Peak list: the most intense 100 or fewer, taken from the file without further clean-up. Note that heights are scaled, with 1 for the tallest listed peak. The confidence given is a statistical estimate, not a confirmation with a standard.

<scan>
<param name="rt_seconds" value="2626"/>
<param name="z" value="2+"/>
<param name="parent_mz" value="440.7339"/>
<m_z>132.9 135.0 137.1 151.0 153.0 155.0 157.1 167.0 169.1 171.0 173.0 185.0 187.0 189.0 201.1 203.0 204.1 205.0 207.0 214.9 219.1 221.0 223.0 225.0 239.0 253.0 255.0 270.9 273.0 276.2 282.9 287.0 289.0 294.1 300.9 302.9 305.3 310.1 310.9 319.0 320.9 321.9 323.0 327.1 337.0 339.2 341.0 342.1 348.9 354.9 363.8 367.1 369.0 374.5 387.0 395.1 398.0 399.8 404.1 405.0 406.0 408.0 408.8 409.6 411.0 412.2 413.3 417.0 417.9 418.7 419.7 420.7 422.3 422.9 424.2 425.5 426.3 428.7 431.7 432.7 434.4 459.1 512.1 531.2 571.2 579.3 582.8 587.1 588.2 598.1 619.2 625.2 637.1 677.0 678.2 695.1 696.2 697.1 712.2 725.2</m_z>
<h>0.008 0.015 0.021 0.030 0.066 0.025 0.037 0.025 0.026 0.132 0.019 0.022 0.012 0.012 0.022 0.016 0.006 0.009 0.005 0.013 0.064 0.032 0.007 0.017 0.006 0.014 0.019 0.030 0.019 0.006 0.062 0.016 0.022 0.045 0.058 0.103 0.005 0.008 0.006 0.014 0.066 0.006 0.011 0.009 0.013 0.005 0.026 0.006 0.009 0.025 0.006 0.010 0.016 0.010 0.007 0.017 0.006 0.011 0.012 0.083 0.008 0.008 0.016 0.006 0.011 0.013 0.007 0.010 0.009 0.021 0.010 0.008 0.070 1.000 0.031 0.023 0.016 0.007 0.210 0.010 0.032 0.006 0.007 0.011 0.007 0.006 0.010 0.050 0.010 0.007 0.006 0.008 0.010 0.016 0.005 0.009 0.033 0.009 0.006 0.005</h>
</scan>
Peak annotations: none made
Assignment: none found

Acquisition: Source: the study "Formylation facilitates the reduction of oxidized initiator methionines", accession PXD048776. The biological material was derived from Escherichia coli. The study asks how formylation or acetylation of initiator methionines affects their oxidation and their enzymatic reduction by methionine sulfoxide reductases. These two runs appear to be in vitro assays of a formylated MobB N-terminal substrate reduced by MsrA or by MsrB. Recorded for this sample: method: C18 nanoLC, Orbitrap Fusion Lumos, positive mode, DDA CID. Proteins were proteolysed with trypsin. Fragmentation was done with CID. Fragment m/z values are accurate only to about 0.5.